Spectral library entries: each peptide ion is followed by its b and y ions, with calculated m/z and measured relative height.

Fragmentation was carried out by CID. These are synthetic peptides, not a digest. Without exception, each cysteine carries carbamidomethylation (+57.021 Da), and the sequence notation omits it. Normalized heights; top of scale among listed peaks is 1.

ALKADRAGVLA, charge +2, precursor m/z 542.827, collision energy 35
[185.128, 0.04] [b2] [203.139, 0.06] [y2] [313.223, 0.03] [b3] [328.198, 0.02] [b6++] [351.201, 0.02] [y7++] [359.229, 0.01] [y4] [363.716, 0.01] [b7++] [384.261, 0.11] [b4]
[386.719, 0.01] [y8++] [392.227, 0.08] [b8++] [430.266, 0.06] [y5] [441.761, 0.43] [b9++] [450.767, 1.00] [y9++] [498.303, 0.58] [b10++] [499.287, 0.43] [b5] [507.309, 0.20] [y10++]
[586.367, 0.12] [y6] [655.389, 0.08] [b6] [701.394, 0.26] [y7] [726.426, 0.11] [b7] [772.431, 0.58] [y8] [783.447, 0.04] [b8] [882.516, 0.22] [b9] [900.526, 0.15] [y9]

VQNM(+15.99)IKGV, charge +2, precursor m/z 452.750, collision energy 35
[175.108, 0.13] [y2] [228.134, 0.34] [b2] [303.203, 0.17] [y3] [342.177, 0.03] [b3] [365.699, 0.04] [b6++] [394.210, 0.27] [b7++] [403.215, 0.27] [y7++] [416.287, 0.10] [y4]
[489.213, 0.06] [b4] [563.322, 0.05] [y5] [602.297, 0.25] [b5] [677.365, 1.00] [y6] [730.392, 0.20] [b6] [787.413, 0.08] [b7] [805.424, 0.05] [y7]

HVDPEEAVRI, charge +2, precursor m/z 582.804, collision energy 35
[237.135, 0.39] [b2] [288.203, 0.04] [y2] [289.632, 0.06] [b5++] [352.162, 0.35] [b3] [387.271, 0.01] [y3] [407.227, 0.03] [y7++] [458.309, 0.07] [y4] [464.740, 0.01] [y8++]
[517.257, 0.07] [b9++] [587.351, 0.02] [y5] [707.299, 0.04] [b6] [778.337, 0.02] [b7] [813.446, 1.00] [y7] [877.405, 0.03] [b8] [928.473, 0.90] [y8] [1027.542, 0.13] [y9]

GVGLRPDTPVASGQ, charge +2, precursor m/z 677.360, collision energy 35
[204.098, 0.07] [y2] [291.130, 0.20] [y3] [327.203, 0.07] [b4] [362.167, 0.32] [y4] [398.719, 0.03] [b8++] [461.235, 0.02] [y5] [483.304, 0.47] [b5] [496.780, 0.01] [b10++]
[532.298, 0.11] [b11++] [558.288, 0.74] [y6] [570.804, 0.06] [y11++] [575.814, 0.32] [b12++] [580.357, 0.02] [b6] [599.315, 0.20] [y12++] [604.325, 0.17] [b13++] [648.849, 0.13] [y13++]
[659.336, 0.68] [y7] [695.383, 0.17] [b7] [796.431, 0.70] [b8] [871.416, 0.44] [y9] [893.484, 0.02] [b9] [992.552, 1.00] [b10] [1027.517, 0.08] [y10] [1063.589, 0.88] [b11]
[1150.621, 0.52] [b12] [1197.622, 0.02] [y12] [1207.643, 0.36] [b13]

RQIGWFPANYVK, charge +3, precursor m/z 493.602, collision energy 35
[246.181, 0.01] [y2] [285.167, 0.02] [b2] [321.180, 0.10] [b5++] [346.192, 0.98] [y6++] [394.714, 0.54] [b6++] [398.251, 0.03] [b3] [409.245, 0.02] [y3] [419.727, 0.17] [y7++]
[443.240, 0.04] [b7++] [455.272, 0.09] [b4] [478.759, 0.02] [b8++] [512.766, 0.08] [y8++] [523.287, 0.02] [y4] [541.277, 0.01] [y9++] [594.325, 0.04] [y5] [617.312, 0.02] [b10++]
[641.352, 0.21] [b5] [666.846, 0.04] [b11++] [691.377, 1.00] [y6] [788.420, 0.37] [b6] [838.446, 0.04] [y7]

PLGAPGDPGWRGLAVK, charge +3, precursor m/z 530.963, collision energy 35
[211.144, 0.02] [b2] [268.166, 0.02] [b3] [339.203, 0.06] [b4] [492.293, 1.00] [y9++] [608.304, 0.31] [b7] [626.844, 0.20] [y12++] [637.836, 0.01] [b13++] [662.362, 0.01] [y13++]
[690.873, 0.32] [y14++] [747.415, 0.04] [y15++] [983.578, 0.01] [y9]

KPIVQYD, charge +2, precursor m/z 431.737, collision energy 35
[134.045, 0.21] [y1] [226.155, 0.12] [b2] [283.687, 0.03] [b5++] [297.108, 0.86] [y2] [339.239, 0.28] [b3] [365.218, 0.21] [b6++] [425.167, 0.53] [y3] [438.307, 0.22] [b4]
[524.235, 0.17] [y4] [566.366, 1.00] [b5] [637.319, 0.05] [y5] [729.429, 0.81] [b6]